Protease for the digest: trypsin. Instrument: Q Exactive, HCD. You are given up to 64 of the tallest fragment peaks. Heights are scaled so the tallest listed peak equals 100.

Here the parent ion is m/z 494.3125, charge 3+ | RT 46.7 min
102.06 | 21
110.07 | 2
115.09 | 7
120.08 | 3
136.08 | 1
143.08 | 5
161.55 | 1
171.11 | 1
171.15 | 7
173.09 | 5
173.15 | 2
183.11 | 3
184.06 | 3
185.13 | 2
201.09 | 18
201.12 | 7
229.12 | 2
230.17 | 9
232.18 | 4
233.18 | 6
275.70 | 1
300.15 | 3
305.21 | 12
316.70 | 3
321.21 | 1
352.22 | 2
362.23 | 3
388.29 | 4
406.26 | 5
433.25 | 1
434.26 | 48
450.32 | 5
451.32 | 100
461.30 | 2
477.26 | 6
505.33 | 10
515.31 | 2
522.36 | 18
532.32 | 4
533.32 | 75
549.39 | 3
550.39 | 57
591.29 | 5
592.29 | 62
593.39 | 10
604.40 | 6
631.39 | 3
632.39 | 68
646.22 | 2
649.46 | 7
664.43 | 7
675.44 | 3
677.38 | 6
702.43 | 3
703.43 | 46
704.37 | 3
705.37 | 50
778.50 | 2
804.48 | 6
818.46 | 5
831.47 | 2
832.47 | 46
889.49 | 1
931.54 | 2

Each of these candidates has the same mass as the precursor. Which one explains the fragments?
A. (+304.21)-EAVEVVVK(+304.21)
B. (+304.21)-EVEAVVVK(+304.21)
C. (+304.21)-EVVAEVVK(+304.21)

Candidate C: (+304.21)-EVVAEVVK(+304.21).

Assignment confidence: firm
Ions assigned: 451.32 -> y1 | 550.39 -> y2 | 275.70 -> y2^2+ | 649.46 -> y3 | 778.50 -> y4 | 434.26 -> b1 | 533.32 -> b2 | 632.39 -> b3 | 703.43 -> b4 | 832.47 -> b5 | 931.54 -> b6 | 515.31 -> b2-18 | 406.26 -> a1 | 505.33 -> a2 | 604.40 -> a3 | 675.44 -> a4 | 804.48 -> a5 | 171.11 -> VA internal | 173.09 -> AE-28 internal | 201.09 -> AE internal | 201.12 -> EV-28 internal | 229.12 -> EV internal | 300.15 -> VAE internal | 102.06 -> Imm-E | 305.21 -> tag ion